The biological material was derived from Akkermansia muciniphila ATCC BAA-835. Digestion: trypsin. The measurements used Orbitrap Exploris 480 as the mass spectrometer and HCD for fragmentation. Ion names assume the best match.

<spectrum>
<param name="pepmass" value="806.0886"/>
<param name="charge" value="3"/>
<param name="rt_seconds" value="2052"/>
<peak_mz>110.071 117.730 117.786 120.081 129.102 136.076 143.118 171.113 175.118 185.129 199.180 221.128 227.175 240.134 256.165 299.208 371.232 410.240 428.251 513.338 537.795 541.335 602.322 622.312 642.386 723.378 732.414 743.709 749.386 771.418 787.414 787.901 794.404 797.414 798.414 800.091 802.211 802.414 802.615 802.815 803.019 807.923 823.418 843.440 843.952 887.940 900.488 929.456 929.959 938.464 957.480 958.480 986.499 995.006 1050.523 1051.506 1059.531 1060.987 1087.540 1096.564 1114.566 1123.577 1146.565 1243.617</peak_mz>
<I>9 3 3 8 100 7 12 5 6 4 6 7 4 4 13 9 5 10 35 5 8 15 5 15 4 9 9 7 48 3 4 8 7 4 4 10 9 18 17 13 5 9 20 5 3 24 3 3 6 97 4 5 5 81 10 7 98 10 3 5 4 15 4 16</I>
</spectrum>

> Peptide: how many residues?
It has 21 residues.

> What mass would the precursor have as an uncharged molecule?
(m/z − 1.00728) × 3 = 2415.244 Da.

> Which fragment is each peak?
143.12,a2
171.11,b2
175.12,y1
299.21,b3
371.23,internal LKE
410.24,b4-H2O
428.25,b4
513.34,a5
537.80,y9^2+
541.34,b5
602.32,y10^2+
642.39,b6
723.38,y12^2+
732.41,y6
749.39,y19^3+
771.42,b7
787.90,y13^2+
800.09,p-H2O^3+
823.42,y14^2+
887.94,y15^2+
929.46,y16-H2O^2+
929.96,y16-NH3^2+
938.46,y16^2+
995.01,y17^2+
1050.52,y18-H2O^2+
1059.53,y18^2+
1114.57,y19-H2O^2+
1123.58,y19^2+

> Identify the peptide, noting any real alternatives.
GLKEITEAELEEARDKVSWGR
Reliability: 99%
Lower-ranked matches: none close